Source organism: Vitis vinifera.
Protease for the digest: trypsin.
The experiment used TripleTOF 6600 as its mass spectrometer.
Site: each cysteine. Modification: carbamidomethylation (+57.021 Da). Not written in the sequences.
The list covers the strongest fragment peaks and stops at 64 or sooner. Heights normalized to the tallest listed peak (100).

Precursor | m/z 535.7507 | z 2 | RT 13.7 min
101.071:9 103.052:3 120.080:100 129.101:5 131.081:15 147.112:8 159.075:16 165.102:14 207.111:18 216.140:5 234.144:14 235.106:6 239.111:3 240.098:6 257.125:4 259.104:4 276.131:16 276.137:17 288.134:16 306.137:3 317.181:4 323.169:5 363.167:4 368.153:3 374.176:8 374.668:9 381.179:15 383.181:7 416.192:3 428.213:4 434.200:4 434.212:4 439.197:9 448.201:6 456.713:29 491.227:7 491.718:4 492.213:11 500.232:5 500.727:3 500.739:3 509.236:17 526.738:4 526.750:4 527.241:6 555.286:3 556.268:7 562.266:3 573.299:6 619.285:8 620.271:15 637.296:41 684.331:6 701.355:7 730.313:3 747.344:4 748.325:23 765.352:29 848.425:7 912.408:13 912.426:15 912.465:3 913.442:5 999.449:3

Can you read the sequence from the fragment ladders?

A neutral mass of 1069.487 Da follows from the precursor at m/z 535.7507 with charge 2+.

Start at 19.018 (water plus a proton) and follow the y series from the C-terminus:
y1 147.112: +128.094 = K
y2 234.144: +87.032 = S
y3 381.179: +147.035 = M(+15.99)
y4 509.236: +128.057 = Q
y5 637.296: +128.060 = Q
y6 765.352: +128.056 = Q
y7 912.426: +147.074 = F
y8 999.449: +87.023 = S
From the final y ion to the full peptide (MH+): 71.05 = A

Reading the b ions from the N-terminus, with a proton (1.007) as the start:
b2 159.075: +158.068 = a gap that fits A + S, or G + T (order open)
b4 434.200: +275.125 = a gap that fits F + Q, or K + M(+15.99) (order open)
b5 562.266: +128.066 = Q

It matches ASFQQQM(+15.99)SK, which is 1069.486 Da by calculation.

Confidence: high, 99%
Matched peaks: y1 = 147.112; y2 = 234.144; y3 = 381.179; y4 = 509.236; y5 = 637.296; y6 = 765.352; y6^2 = 383.181; y7 = 912.426; y7^2 = 456.713; y8 = 999.449; y8^2 = 500.232; b2 = 159.075; b4 = 434.200; b5 = 562.266; y1-18 = 129.101; y3-64 = 317.181; y3-18 = 363.167; y4-18 = 491.227; y4-17 = 492.213; y5-64 = 573.299; y5-18 = 619.285; y5-17 = 620.271; y6-64 = 701.355; y6-18 = 747.344; y6-17 = 748.325; y6-18^2 = 374.176; y6-17^2 = 374.668; y7-64 = 848.425; y7-17^2 = 448.201; y8-17^2 = 491.718; b3-18 = 288.134; b4-18 = 416.192; a2 = 131.081; p-18^2 = 526.750; p-17^2 = 527.241; int(SF-28) = 207.111; int(SF) = 235.106; int(QQ) = 257.125; int(FQ) = 276.131; immonium Q = 101.071; immonium F = 120.080; y8^2 isotope = 500.727; y8^2 isotope = 500.739; y7 isotope = 913.442